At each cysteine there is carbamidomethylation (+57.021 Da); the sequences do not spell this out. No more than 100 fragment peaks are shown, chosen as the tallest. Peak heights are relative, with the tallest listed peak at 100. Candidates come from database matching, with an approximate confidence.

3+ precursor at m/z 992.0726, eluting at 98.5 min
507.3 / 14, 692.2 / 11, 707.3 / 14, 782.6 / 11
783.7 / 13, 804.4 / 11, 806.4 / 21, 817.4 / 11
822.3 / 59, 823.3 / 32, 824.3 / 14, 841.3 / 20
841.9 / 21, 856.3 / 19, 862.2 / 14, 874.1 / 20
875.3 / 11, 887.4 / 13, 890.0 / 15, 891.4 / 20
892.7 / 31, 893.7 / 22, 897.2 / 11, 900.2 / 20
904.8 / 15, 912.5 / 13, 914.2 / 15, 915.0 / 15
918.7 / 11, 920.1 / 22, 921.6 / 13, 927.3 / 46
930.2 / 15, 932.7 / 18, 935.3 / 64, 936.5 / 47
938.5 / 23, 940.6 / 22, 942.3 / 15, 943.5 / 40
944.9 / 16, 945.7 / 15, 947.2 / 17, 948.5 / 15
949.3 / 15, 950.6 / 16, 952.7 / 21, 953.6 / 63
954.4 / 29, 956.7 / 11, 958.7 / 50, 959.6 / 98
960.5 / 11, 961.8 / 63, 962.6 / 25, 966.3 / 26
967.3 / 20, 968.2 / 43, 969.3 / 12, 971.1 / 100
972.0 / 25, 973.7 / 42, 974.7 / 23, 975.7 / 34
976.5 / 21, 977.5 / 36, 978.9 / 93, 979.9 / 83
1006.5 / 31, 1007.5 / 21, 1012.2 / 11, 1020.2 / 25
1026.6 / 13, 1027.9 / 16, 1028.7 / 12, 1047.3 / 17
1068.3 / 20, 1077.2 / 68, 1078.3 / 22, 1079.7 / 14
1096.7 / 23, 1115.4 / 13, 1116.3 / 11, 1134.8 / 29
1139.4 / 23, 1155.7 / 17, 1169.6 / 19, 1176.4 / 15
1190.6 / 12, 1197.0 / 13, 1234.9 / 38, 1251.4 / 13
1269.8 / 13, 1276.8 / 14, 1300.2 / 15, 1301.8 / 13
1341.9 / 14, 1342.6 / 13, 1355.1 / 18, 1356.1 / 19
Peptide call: SEPS[Phospho]S[Phospho]PDHGSSAIEQDLAALDAEMTQK
Estimated probability: 30%
Close rivals: S[Phospho]EPSS[Phospho]PDHGSSAIEQDLAALDAEMTQK (confidence 20%); SEPSS[Phospho]PDHGSS[Phospho]AIEQDLAALDAEMTQK (confidence 10%); SEPSS[Phospho]PDHGS[Phospho]SAIEQDLAALDAEMTQK (confidence 10%); something else (confidence 30%)
Same sequence; the site is what is uncertain.
Ion assignments for the first candidate:
507.3 → y4
707.3 → y6
822.3 → y7
935.3 → y8
1006.5 → y9
1190.6 → y11
874.1 → y16++
1115.4 → y21++
892.7 → b16++
1234.9 → b23++
1300.2 → b24++
1027.9 → b20-H3PO4++
1077.2 → b20++ or y10
959.6 → prec-H3PO4+++
823.3 → y7 isotope
936.5 → y8 isotope
1007.5 → y9 isotope

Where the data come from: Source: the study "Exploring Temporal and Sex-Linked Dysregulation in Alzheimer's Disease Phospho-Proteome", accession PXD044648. The biological source of the sample is Mus musculus. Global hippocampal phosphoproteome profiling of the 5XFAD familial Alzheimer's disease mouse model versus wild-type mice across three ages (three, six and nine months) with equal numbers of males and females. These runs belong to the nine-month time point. Conditions of this sample: material: hippocampus; time: 9 months of age; extract: TiO2-enriched phosphopeptides. enzyme=trypsin. The spectra come from LTQ Orbitrap Elite, and fragmentation was by CID. Fragment masses are of low resolution, good to about 0.5 m/z.